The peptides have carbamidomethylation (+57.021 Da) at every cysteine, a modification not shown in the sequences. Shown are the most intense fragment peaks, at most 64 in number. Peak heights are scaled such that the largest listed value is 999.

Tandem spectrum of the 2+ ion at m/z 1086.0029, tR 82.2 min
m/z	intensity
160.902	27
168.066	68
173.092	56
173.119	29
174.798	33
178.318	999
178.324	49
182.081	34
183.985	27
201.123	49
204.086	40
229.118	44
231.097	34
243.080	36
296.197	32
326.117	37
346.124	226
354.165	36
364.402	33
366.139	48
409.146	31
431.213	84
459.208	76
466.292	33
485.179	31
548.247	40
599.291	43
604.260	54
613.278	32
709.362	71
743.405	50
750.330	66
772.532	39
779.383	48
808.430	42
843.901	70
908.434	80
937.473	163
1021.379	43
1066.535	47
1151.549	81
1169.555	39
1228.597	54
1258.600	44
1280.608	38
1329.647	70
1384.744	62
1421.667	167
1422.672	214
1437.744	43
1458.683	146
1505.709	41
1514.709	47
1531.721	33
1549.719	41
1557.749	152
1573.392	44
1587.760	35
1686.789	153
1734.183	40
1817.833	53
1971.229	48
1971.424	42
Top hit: TEDIYQPRAPSAEVEMTAY (99%)
Molecular formula: C94H143N23O34S
Calculated monoisotopic mass: 2169.9888 Da
Precursor mass error: +1.1 ppm
Explained intensity: 38%
Bonds covered: 12 of 18
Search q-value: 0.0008
From protein: Alpha-2-macroglobulin (A2M, Q7SIH1)
Taxon: Bos taurus
Fragment annotation:
346.124,b3
1422.672,y13 isotope
1421.667,y13
1686.789,b15
1557.749,b14
1458.683,b13
431.213,a4
459.208,b4
1329.647,b12
843.901,b15++
750.330,b6
604.260,b5-H2O
1817.833,b16
779.383,b14++
1258.600,b11
1549.719,y14
354.165,y3
231.097,b2
182.081,y1
1531.721,y14-H2O
613.278,int. PSAEVE

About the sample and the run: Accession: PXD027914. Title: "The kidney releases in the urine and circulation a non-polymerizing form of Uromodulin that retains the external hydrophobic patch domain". The sample under study is from Homo sapiens. Conditions of this sample: method: Orbitrap Fusion Lumos, chymotrypsin digest, EThcD. The protease here was chymotrypsin. Fragmentation: HCD.